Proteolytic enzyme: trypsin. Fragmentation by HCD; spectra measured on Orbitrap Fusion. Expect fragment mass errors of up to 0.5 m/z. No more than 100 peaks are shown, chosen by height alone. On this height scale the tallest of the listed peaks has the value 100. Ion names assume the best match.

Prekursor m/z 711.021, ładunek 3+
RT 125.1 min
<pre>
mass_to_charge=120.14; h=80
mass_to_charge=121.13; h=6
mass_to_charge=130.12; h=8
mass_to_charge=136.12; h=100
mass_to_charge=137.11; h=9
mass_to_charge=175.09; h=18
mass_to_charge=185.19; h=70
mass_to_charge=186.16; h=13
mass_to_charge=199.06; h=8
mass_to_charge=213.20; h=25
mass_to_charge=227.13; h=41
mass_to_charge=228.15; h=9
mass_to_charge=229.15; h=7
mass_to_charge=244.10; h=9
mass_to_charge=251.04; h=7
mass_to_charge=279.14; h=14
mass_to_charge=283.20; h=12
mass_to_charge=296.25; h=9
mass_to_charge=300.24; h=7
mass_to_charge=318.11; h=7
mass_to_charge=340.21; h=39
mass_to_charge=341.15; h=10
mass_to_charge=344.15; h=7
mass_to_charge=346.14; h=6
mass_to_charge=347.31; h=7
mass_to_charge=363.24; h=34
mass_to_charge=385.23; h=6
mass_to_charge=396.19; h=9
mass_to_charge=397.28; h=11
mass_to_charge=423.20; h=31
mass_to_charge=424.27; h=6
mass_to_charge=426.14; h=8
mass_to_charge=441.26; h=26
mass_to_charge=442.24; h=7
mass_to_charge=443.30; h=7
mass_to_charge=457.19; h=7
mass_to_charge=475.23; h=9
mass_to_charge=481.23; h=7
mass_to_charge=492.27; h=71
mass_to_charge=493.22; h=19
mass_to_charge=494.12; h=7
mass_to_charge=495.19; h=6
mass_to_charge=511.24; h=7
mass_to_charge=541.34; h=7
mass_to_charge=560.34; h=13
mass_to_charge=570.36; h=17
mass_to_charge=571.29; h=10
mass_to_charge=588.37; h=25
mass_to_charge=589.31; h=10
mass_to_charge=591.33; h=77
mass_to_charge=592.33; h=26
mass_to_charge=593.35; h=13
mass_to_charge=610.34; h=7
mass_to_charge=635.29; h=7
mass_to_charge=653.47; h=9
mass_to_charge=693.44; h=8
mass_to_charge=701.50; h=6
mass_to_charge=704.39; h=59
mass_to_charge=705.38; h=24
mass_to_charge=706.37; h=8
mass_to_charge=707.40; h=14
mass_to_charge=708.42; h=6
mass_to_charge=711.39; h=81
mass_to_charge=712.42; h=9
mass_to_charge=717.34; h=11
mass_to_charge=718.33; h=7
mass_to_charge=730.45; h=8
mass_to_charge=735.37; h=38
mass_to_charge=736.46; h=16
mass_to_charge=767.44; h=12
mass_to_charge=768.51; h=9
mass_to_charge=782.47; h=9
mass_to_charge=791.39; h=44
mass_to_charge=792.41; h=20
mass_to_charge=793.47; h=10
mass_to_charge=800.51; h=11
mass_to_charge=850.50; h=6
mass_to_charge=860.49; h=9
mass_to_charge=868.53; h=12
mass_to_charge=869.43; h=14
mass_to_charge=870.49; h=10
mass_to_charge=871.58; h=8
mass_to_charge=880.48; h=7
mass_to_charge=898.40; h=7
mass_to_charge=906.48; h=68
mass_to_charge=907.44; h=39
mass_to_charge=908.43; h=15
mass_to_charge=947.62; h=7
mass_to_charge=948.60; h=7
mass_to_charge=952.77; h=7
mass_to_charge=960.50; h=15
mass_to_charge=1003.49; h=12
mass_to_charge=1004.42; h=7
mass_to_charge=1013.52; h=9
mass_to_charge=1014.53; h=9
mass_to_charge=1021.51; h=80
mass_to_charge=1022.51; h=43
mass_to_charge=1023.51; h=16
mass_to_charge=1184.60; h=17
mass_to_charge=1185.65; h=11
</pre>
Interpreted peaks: y1 175.09; y3 363.24; y4 492.27; y5 591.33; y5²⁺ 296.25; y6 704.39; y7 791.39; y7²⁺ 396.19; y8 906.48; y9 1021.51; y9²⁺ 511.24; y10 1184.60; b2 213.20; b6 653.47; b7 800.51; b8 947.62; y3-NH3 346.14; y4-NH3 475.23; y9-H2O 1003.49; b7-H2O 782.47; a2 185.19; Imm-F 120.14; Imm-Y 136.12; y4 M+1 493.22; y5 M+1 592.33; y6 M+1 705.38; y7 M+1 792.41; y8 M+1 907.44; y9-H2O M+1 1004.42; y9 M+1 1022.51; y10 M+1 1185.65
Putative peptide: IVPELTFFYDN[Deamidated]SLVEGMR
Posterior probability: 98%
Alternative assignments: none close
Formula: C98H147N21O30S; Share of listed intensity explained: 54%; Stretches of unproven order: I1-V2, P3-T6, G16-M17